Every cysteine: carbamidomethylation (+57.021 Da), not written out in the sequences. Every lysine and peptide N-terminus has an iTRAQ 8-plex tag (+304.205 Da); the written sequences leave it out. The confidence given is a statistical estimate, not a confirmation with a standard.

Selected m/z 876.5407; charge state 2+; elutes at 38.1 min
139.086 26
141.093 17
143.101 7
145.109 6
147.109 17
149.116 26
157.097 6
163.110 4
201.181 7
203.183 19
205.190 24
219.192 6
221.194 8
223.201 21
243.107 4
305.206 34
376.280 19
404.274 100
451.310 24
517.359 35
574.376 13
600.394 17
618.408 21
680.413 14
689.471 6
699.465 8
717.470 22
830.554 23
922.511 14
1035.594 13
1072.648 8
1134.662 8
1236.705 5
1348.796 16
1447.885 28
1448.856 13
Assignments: y1 (451.310), y3 (680.413), y5 (922.511), y6 (1035.594), y7 (1134.662), y9 (1348.796), b1 (404.274), b2 (517.359), b3 (618.408), b4 (717.470), b5 (830.554), b7 (1072.648), b3-H2O (600.394), b4-H2O (699.465), a1 (376.280), a4 (689.471), int NQ (243.107), whole tag (305.206)
Possible peptides:
1. VLTVINQTQK (confident)
PTMs: only the fixed ones | Theoretical neutral mass: 1751.0766 Da | Intensity explained: 60% | Bond coverage: 7 of 9 | Order taken from the database: N6-Q7, T8-Q9

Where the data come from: Cleavage enzyme: trypsin. Spectra were acquired on Q Exactive.